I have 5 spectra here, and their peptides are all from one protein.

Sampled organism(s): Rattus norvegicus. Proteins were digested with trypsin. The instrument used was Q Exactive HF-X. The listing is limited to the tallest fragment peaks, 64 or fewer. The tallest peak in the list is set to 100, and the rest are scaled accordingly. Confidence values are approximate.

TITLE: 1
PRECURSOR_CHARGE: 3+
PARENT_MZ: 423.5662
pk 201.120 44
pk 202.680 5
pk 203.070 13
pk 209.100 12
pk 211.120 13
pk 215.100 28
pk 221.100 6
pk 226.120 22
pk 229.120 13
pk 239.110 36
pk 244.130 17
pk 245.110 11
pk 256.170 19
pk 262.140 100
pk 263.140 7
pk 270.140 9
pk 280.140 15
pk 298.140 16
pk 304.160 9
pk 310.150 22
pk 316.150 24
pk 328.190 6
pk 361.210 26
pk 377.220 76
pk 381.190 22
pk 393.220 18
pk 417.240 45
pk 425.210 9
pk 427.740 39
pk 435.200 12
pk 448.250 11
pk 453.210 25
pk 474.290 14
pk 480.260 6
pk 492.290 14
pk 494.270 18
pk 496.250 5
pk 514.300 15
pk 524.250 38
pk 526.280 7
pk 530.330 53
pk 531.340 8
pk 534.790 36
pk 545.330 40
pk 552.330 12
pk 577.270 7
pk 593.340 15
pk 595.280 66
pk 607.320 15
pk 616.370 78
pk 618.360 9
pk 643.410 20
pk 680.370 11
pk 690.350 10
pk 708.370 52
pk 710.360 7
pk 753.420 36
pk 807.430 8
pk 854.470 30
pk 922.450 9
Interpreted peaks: 262.140 (y2); 361.210 (y3); 474.290 (y4); 545.330 (y5); 616.370 (y6); 753.420 (y7); 377.220 (y7(2+)); 854.470 (y8); 427.740 (y8(2+)); 534.790 (y10(2+)); 201.120 (b2); 316.150 (b3); 244.130 (y2-H2O); 245.110 (y2-NH3); 526.280 (y10-NH3(2+)); 298.140 (b3-H2O); 229.120 (LD internal); 280.140 (HAA internal); 310.150 (THA internal); 381.190 (THAA internal); 453.210 (DVTH internal)
Likeliest peptide: SLDVTHAALVDK
P(correct): 99%
Not ruled out: n/a

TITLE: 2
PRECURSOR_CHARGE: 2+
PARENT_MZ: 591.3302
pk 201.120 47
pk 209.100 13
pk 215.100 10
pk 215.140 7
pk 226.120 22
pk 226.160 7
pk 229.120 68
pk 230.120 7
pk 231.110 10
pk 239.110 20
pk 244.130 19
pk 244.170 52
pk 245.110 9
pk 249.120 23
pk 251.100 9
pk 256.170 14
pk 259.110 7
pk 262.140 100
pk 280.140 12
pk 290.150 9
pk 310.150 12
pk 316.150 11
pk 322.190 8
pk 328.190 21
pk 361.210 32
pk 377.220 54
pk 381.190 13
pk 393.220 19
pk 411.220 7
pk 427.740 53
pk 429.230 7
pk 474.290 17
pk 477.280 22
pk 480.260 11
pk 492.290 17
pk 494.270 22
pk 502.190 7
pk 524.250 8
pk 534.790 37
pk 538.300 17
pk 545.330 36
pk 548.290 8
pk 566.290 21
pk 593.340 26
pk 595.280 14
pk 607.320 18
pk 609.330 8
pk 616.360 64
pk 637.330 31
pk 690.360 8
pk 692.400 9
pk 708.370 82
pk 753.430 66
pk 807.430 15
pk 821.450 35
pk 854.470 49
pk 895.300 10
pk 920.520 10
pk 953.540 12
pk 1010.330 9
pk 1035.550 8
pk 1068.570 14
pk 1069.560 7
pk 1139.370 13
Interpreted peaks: 262.140 (y2); 361.210 (y3); 474.290 (y4); 545.330 (y5); 616.360 (y6); 753.430 (y7); 377.220 (y7(2+)); 854.470 (y8); 427.740 (y8(2+)); 953.540 (y9); 477.280 (y9(2+)); 1068.570 (y10); 534.790 (y10(2+)); 229.120 (b2); 328.190 (b3); 429.230 (b4); 566.290 (b5); 637.330 (b6); 708.370 (b7); 821.450 (b8); 920.520 (b9); 1035.550 (b10); 244.130 (y2-H2O); 245.110 (y2-NH3); 411.220 (b4-H2O); 548.290 (b5-H2O); 690.360 (b7-H2O); 201.120 (a2); 538.300 (a5); 280.140 (HAA internal); 310.150 (THA internal); 316.150 (DVT internal); 381.190 (THAA internal)
Likeliest peptide: LDVTHAALVDK
P(correct): 99%
Not ruled out: n/a

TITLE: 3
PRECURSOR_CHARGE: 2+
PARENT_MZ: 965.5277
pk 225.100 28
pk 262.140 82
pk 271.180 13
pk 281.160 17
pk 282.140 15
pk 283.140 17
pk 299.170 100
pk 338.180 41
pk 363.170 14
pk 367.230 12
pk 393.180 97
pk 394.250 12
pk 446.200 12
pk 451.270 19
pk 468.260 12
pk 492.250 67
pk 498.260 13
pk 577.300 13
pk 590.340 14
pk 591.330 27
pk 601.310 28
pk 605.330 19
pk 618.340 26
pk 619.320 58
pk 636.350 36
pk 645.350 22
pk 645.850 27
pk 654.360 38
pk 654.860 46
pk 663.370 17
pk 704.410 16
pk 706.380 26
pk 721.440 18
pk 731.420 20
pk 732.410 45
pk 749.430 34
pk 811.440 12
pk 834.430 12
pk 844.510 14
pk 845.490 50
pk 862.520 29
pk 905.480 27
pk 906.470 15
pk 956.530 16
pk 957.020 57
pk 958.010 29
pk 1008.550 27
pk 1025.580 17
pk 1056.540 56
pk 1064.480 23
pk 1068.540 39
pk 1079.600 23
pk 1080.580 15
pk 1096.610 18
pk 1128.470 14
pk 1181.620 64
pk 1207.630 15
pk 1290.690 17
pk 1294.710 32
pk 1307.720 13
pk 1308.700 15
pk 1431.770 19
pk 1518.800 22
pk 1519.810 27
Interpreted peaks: 262.140 (y2); 393.180 (y3); 492.250 (y4); 605.330 (y5); 706.380 (y6); 834.430 (y7); 905.480 (y8); 1068.540 (y9); 1181.620 (y10); 1294.710 (y11); 1431.770 (y12); 1518.800 (y13); 299.170 (b3); 636.350 (b6); 749.430 (b7); 862.520 (b8); 1025.580 (b9); 1096.610 (b10); 663.370 (b12(2+)); 281.160 (b3-H2O); 394.250 (b4-H2O); 618.340 (b6-H2O); 619.320 (b6-NH3); 731.420 (b7-H2O); 732.410 (b7-NH3); 844.510 (b8-H2O); 845.490 (b8-NH3); 1008.550 (b9-NH3); 1079.600 (b10-NH3); 1307.720 (b12-H2O); 1308.700 (b12-NH3); 654.360 (b12-H2O(2+)); 271.180 (a3); 721.440 (a7); 956.530 (parent-H2O(2+)); 957.020 (parent-NH3(2+)); 225.100 (SH internal); 338.180 (ISH internal); 451.270 (LISH internal); 654.860 (b12-H2O(2+)+i); 1519.810 (y13+i)
Likeliest peptide: QGLISHIIYAQTLVMDK
P(correct): 99%
Not ruled out: n/a

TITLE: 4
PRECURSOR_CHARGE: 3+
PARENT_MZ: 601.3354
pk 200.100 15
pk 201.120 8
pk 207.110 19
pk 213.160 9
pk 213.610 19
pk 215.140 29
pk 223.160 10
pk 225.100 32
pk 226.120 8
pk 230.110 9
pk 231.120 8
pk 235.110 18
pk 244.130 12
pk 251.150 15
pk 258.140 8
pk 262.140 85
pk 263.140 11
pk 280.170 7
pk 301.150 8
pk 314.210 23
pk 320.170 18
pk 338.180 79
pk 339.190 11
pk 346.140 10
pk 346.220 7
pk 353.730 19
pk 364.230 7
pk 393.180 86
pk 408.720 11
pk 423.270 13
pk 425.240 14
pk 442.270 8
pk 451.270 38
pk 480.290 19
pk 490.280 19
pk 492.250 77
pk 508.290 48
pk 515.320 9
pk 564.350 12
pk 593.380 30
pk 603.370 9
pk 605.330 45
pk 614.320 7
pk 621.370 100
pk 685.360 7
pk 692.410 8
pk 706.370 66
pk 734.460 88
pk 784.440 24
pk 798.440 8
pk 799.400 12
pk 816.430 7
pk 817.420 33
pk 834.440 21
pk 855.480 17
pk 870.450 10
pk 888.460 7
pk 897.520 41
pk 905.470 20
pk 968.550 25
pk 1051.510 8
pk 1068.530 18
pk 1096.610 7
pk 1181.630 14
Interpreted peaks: 262.140 (y2); 393.180 (y3); 492.250 (y4); 605.330 (y5); 706.370 (y6); 834.440 (y7); 905.470 (y8); 1068.530 (y9); 1181.630 (y10); 816.430 (y14(2+)); 508.290 (b5); 621.370 (b6); 734.460 (b7); 897.520 (b8); 968.550 (b9); 1096.610 (b10); 244.130 (y2-H2O); 817.420 (y7-NH3); 408.720 (y7-H2O(2+)); 888.460 (y8-NH3); 1051.510 (y9-NH3); 490.280 (b5-H2O); 603.370 (b6-H2O); 480.290 (a5); 593.380 (a6); 213.160 (LV internal); 215.140 (TL internal); 225.100 (SH internal); 251.150 (HI internal); 301.150 (AQT internal); 320.170 (ISH-H2O internal); 338.180 (ISH internal); 346.140 (VMD internal)
Likeliest peptide: GLISHIIYAQTLVMDK
P(correct): 99%
Not ruled out: n/a

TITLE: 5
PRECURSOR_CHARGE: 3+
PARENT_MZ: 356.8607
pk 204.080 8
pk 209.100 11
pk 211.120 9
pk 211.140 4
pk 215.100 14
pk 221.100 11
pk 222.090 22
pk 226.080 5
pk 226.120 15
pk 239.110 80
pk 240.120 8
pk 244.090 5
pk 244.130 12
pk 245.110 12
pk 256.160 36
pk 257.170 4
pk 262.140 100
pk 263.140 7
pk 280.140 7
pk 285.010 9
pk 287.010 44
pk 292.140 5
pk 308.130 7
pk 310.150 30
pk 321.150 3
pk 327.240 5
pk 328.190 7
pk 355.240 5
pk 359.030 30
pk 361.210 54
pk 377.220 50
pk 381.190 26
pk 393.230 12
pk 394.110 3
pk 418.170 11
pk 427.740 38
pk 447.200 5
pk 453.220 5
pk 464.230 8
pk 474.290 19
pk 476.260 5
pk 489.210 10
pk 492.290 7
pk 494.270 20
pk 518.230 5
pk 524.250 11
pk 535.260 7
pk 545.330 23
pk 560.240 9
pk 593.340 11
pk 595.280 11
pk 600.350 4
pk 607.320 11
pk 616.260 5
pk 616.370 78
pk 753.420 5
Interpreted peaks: 262.140 (y2); 361.210 (y3); 474.290 (y4); 545.330 (y5); 616.370 (y6); 753.420 (y7); 377.220 (y7(2+)); 427.740 (y8(2+)); 215.100 (b2); 524.250 (b5); 595.280 (b6); 244.130 (y2-H2O); 245.110 (y2-NH3); 280.140 (HAA internal); 292.140 (THA-H2O internal); 310.150 (THA internal); 381.190 (THAA internal)
Likeliest peptide: DVTHAALVDK
P(correct): 99%
Not ruled out: n/a

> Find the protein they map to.
Glycine N-acyltransferase-like protein (Glyatl1, B1H250).

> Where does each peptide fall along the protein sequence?
SLDVTHAALVDK (172-183), LDVTHAALVDK (173-183), DVTHAALVDK (174-183), QGLISHIIYAQTLVMDK (240-256), GLISHIIYAQTLVMDK (241-256).

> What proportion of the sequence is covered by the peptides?
A total of 29 of 296 residues (10%).